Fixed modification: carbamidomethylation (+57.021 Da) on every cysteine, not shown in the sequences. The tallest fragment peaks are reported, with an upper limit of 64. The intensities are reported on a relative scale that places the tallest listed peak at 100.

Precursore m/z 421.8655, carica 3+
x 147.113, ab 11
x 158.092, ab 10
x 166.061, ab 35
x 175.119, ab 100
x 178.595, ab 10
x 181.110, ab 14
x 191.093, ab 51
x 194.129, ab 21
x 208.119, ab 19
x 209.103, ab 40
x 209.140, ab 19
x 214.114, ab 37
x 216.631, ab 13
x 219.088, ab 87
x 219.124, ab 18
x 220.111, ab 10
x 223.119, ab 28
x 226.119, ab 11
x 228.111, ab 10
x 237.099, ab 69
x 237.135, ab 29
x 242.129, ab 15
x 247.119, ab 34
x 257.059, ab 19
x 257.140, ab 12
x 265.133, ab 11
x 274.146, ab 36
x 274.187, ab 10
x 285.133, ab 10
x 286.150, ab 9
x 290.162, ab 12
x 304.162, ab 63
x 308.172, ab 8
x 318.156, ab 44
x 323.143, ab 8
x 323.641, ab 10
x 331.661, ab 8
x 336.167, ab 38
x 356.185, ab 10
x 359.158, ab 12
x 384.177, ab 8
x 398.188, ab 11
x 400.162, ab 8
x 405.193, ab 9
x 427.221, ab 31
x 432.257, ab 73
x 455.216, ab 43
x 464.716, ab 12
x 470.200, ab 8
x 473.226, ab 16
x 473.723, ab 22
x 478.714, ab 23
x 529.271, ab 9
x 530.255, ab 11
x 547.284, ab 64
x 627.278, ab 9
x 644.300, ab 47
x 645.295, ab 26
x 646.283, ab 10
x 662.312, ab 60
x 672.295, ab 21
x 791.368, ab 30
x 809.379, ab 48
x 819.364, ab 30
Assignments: y1 at 175.119 | y2 at 304.162 | y4^2 at 274.146 | y5 at 662.312 | y5^2 at 331.661 | y6 at 791.368 | b4 at 473.226 | b6^2 at 359.158 | y1-NH3 at 158.092 | y2-H2O at 286.150 | y5-H2O at 644.300 | y5-NH3 at 645.295 | b4-H2O at 455.216 | b4-H2O^2 at 228.111
Likeliest peptide: GVCREDSRER
Match confidence: 0.95
Modifications: only the fixed ones
Monoisotopic mass: 1262.5786 Da
Organism: Bombyx mori
Residues the ladder does not order: G1-R4, S7-R8

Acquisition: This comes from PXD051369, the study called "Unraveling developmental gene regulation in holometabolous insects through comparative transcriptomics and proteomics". Derived from Bombyx mori. Experimental condition: material: whole animal; time: egg, freshly laid (white); stage: egg. Enzyme used for proteolysis: trypsin. Recorded with HCD fragmentation (instrument: Orbitrap Exploris 480).